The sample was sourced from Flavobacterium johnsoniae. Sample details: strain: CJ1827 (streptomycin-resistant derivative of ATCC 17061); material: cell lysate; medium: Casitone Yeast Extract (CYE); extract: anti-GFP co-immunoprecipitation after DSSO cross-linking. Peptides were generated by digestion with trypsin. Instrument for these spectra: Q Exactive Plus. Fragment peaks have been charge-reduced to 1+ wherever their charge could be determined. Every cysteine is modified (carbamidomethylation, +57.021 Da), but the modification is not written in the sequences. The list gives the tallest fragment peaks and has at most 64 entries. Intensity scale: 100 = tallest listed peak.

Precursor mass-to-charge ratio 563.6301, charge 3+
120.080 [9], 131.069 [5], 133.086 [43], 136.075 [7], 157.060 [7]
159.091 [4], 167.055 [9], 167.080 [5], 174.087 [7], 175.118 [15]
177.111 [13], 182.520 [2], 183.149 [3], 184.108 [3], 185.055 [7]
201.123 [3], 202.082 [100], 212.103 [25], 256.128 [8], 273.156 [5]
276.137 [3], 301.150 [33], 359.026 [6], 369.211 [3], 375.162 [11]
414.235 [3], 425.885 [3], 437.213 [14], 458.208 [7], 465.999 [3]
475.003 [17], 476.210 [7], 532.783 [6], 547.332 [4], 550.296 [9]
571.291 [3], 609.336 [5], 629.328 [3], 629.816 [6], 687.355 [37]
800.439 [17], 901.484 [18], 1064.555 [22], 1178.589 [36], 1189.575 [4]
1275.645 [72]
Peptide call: SNVLPNYTIHIFDR
How sure: almost certain, 99%
Mods: none; Calculated mass: 1687.8682 Da; Share of listed intensity explained: 74%; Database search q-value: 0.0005; Organism: Flavobacterium johnsoniae; Neutral mass: 1687.868 Da; Peptide ends: one end was not made by the enzyme; Order taken from the database: S1-N2, F12-D13
Assignments: {"imm. F": 120.080, "imm. Y": 136.075, "a(2)": 174.087, "y(1)": 175.118, "int(PN-CO)": 184.108, "b(2)-NH3": 185.055, "b(2)": 202.082, "int(PN)": 212.103, "a(3)": 273.156, "b(3)": 301.150, "int(PNY)": 375.162, "b(4)": 414.235, "y(3)": 437.213, "int(PNYT)": 476.210, "y(8)++": 532.783, "y(4)": 550.296, "y(10)-NH3++": 629.816, "y(5)": 687.355, "y(6)": 800.439, "y(7)": 901.484, "y(8)": 1064.555, "y(9)": 1178.589, "y(10)": 1275.645}